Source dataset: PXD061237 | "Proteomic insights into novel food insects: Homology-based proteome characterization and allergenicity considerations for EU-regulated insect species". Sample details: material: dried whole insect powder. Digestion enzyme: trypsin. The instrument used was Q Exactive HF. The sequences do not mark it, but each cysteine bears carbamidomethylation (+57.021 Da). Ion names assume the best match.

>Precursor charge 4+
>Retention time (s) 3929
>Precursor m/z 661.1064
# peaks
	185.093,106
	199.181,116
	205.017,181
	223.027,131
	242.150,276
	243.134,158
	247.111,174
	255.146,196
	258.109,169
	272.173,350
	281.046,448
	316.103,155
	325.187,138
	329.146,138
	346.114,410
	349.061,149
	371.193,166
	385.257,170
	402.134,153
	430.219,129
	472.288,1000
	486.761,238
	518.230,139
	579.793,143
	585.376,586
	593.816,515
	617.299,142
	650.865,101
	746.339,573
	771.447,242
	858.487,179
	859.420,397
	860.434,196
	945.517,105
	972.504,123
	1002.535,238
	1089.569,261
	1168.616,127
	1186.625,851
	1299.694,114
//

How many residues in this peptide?
The peptide is 25 residues long.

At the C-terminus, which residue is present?
The residue is arginine (R).

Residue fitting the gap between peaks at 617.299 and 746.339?
Subtraction gives 129.040, which matches the residue mass of glutamate (E) (129.043).

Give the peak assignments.
y2: 272.173
y3: 385.257
y4: 472.288
y5: 585.376
y6: 771.447
y7: 858.487
y8: 945.517
y9: 1002.535
y10: 1089.569
y11: 1186.625
y11²⁺: 593.816
y12: 1299.694
b2: 247.111
b5: 518.230
b6: 617.299
b7: 746.339
b8: 859.420
b9: 972.504
y2-NH3: 255.146
y11-H2O: 1168.616
int. PS: 185.093
int. GAI: 242.150
int. EL: 243.134
int. EGA: 258.109
int. PSGS: 329.146
int. VDGV: 371.193

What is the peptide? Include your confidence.
VM(ox)VDGVELLEGAILPSGSSWLSLPR, 0.99

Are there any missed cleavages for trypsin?
Missed sites: 0.

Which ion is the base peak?
The ion y4 gives the peak at m/z 472.288; it corresponds to the last 4 residues (SLPR), charge 1+.

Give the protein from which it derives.
Vitellogenin A (VgA, A0A1L5LBJ0, Locusta migratoria), residues 1098 to 1122.

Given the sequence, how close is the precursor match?
The calculated m/z is 661.1031, so the error is +5.0 ppm.